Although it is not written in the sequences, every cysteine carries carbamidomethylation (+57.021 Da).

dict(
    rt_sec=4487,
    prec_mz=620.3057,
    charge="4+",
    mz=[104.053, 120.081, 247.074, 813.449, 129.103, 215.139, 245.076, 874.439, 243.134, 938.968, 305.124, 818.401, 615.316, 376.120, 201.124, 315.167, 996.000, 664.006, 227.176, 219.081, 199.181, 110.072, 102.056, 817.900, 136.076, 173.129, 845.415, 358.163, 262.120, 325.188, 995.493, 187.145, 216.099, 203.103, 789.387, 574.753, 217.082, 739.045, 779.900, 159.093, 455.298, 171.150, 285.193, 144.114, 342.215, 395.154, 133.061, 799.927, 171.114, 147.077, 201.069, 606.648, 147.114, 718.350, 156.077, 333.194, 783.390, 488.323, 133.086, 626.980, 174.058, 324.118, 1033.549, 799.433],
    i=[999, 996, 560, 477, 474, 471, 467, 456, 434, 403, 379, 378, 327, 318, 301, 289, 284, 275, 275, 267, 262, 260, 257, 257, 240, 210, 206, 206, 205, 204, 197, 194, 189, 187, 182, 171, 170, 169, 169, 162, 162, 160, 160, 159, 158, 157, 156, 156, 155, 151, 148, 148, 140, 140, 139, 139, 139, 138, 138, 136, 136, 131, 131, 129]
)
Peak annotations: 102.056: immonium E; 104.053: immonium M; 129.103: y1-H2O; 147.114: y1; 159.093: immonium W; 219.081: a2; 247.074: b2; 333.194: y2; 358.163: DEL internal; 376.120: b3; 664.006: y16^3+; 718.350: y5; 789.387: y6; 817.900: y13^2+; 818.401: y13^2+ iso1; 845.415: b14^2+; 874.439: y14^2+; 938.968: y15^2+; 995.493: y16^2+; 996.000: y16^2+ iso1
Candidate sequences: {"MDELLEICVKDTNKAEQQWK": "confident, 99%"}
Matched intensity: 38%
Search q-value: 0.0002
Species: Marchantia polymorpha
Precursor neutral mass: 2477.194 Da
Order not fixed by the main ion series: M1-D2, C8-K14, E16-Q18

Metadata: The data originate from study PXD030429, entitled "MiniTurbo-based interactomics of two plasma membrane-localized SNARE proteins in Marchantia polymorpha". The biological source of the sample is Marchantia polymorpha. The peptides come from proteins digested with trypsin. The peptide ions were fragmented by HCD; the mass spectrometer was Q Exactive.